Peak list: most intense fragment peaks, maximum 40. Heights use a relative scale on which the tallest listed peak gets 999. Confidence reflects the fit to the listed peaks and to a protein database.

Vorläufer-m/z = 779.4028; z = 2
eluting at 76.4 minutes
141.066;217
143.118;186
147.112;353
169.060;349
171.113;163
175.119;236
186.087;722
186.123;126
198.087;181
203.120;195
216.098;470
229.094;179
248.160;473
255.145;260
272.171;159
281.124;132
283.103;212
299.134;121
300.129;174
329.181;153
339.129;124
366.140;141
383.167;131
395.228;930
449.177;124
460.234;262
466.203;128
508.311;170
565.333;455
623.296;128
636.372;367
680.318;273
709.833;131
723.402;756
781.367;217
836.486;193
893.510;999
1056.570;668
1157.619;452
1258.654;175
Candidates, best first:
* ANNTTYGLSAGIFTK: confident, 99%
Mods: none; Monoisotopic mass: 1556.7835 Da; Mass error: +4.9 ppm; Bonds covered: 13 of 14; Source protein: aldehyde dehydrogenase (NAD(+)) (ALDH1A1, A0A3Q2KZJ6); Measured neutral mass: 1556.791 Da
Peak identities:
y1	147.112
y2	248.160
y3	395.228
y4	508.311
y5	565.333
y6	636.372
y7	723.402
y8	836.486
y9	893.510
y10	1056.570
y11	1157.619
y12	1258.654
b2	186.087
b3	300.129
b2-NH3	169.060
b3-NH3	283.103
b4-H2O	383.167
int(GL-CO)	143.118
int(GL)	171.113
int(NT-H2O)	198.087
int(NT)	216.098
int(NN)	229.094
int(GLSA)	329.181

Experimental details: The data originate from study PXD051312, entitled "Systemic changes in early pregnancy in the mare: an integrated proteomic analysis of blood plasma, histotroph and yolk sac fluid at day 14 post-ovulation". The sample analysed here came from Equus caballus. Plasma lysed in Na2CO3 with inhibitors, sonicated, urea/thiourea denatured, reduced (DTT), alkylated (iodoacetamide), Lys-C/trypsin digested, lipids precipitated with formic acid, desalted; processed in batches of 12; LC-MS/MS on Orbitrap (Exactive Plus / Exploris 480). Cleavage enzyme: trypsin. Fragment ions were generated by HCD.